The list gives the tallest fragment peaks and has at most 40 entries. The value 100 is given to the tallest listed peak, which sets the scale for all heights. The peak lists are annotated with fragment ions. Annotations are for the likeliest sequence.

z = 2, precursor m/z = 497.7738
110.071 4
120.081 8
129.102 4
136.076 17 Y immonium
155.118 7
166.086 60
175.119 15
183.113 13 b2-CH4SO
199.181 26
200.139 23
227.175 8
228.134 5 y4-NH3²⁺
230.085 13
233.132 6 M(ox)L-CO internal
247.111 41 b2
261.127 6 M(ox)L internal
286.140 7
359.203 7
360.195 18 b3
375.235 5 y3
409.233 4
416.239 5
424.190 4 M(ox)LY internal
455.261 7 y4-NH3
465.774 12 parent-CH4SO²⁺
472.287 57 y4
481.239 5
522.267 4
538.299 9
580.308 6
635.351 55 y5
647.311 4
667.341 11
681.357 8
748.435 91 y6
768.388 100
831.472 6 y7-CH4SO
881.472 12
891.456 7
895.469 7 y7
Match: VM(ox)LYPSRI [99%]
Molecular formula: C45H75N11O12S
Theoretical neutral mass: 993.5317 Da
Error: +1.3 ppm
Species: Mus musculus
Order not shown by the fragments: S6-I8

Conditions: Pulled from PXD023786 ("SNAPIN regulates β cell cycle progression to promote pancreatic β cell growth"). The sample analysed here came from Mus musculus. Digest: trypsin. Fragmentation was carried out by HCD, with Orbitrap Fusion Lumos as the instrument.